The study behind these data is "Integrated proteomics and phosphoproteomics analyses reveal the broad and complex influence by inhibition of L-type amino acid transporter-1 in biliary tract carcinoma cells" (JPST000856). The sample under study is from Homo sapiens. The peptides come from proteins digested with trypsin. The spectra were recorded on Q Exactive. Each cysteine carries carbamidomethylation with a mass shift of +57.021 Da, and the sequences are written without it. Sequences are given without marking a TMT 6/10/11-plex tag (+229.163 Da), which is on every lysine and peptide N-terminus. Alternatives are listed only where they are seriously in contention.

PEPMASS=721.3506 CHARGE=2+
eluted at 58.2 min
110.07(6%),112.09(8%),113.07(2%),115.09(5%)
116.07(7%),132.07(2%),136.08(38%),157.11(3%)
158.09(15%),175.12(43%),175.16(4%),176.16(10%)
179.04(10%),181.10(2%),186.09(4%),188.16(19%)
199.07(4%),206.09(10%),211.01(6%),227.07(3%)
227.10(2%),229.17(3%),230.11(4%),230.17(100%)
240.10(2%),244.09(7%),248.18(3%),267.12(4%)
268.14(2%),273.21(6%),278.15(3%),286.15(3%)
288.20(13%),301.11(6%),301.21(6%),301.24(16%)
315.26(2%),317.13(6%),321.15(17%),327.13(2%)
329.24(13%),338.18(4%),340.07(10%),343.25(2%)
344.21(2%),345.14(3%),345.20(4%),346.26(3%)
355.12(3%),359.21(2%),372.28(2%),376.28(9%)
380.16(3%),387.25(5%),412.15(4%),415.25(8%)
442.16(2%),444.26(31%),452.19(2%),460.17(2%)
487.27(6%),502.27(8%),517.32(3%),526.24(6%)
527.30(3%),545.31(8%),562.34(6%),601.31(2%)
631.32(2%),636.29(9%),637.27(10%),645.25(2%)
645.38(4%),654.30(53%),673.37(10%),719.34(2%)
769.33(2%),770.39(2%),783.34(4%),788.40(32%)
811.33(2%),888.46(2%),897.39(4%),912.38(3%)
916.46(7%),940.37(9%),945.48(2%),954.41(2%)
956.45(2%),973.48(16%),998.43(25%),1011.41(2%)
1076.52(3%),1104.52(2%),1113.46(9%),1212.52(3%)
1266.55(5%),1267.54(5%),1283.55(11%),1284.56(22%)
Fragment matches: 112.09 R-NH3 immonium | 136.08 Y immonium | 157.11 y1-H2O+ | 158.09 y1-NH3+ | 175.12 y1+ | 186.09 internal QG | 230.11 internal TQ | 230.17 tag ion | 244.09 internal QD | 301.11 internal DQG | 301.24 a1+ | 317.13 internal QGM | 321.15 y2-NH3+ | 327.13 internal DTQ-H2O | 329.24 b1+ | 338.18 y2+ | 345.14 internal DTQ | 444.26 b2+ | 452.19 y3-NH3+ | 460.17 internal DTQD | 517.32 a3+ | 526.24 y4+ | 527.30 b3-H2O+ | 545.31 b3+ | 637.27 y5-NH3+ | 645.38 a4+ | 654.30 y5+ | 673.37 b4+ | 769.33 y6+ | 770.39 b5-H2O+ | 788.40 b5+ | 888.46 a6+ | 897.39 y7+ | 916.46 b6+ | 945.48 a7+ | 956.45 b7-NH3+ | 973.48 b7+ | 998.43 y8+ | 1076.52 a8+ | 1104.52 b8+ | 1113.46 y9+
Candidate peptides:
#1 VDTQDQGMYR - confident, 99%
PTMs: only the fixed ones | Formula: C57[13C]4H97N16[15N]O21S | Calculated monoisotopic mass: 1440.6870 Da | Matched intensity: 63% | Bond coverage: 9 of 9 | Protein match: Brefeldin A-inhibited guanine nucleotide-exchange protein 1 (ARFGEF1, Q9Y6D6) | Position in protein: 1663-1672 | Measured neutral mass: 1440.687 Da | Residues whose order the peaks leave open: none